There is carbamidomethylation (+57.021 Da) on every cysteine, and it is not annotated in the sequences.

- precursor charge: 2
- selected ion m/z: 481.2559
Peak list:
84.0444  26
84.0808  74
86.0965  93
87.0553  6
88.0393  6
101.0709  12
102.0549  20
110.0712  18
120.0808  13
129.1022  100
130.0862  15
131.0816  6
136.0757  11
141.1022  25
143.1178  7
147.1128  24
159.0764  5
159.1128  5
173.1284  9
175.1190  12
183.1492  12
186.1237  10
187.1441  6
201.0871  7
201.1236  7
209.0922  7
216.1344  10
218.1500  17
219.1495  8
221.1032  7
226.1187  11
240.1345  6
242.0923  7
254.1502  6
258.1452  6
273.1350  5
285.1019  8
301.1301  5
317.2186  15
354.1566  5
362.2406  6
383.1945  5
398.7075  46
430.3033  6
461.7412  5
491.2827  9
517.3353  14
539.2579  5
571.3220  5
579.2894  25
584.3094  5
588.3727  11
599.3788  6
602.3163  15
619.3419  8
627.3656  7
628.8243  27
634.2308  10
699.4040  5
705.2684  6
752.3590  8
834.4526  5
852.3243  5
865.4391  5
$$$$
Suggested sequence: no peptide assigned

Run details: Sampled organism(s): Borreliella burgdorferi. Sample details: run type: fraction series; strain: B31-5A4; extract: total proteome, high pH reversed-phase fractionation; fraction: fraction 12.